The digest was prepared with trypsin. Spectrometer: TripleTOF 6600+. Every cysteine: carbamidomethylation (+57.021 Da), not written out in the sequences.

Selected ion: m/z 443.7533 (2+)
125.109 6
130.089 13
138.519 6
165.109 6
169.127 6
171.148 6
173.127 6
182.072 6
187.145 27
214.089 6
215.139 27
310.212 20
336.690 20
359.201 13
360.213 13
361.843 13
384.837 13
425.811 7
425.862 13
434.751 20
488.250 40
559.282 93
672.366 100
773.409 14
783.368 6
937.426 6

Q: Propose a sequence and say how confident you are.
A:
1) LTIAESPR [99%]

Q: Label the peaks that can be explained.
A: 359.20 -> y3, 488.25 -> y4, 559.28 -> y5, 672.37 -> y6, 336.69 -> y6²⁺, 773.41 -> y7, 215.14 -> b2, 310.21 -> b3-H2O, 187.15 -> a2, 434.75 -> precursor-H2O²⁺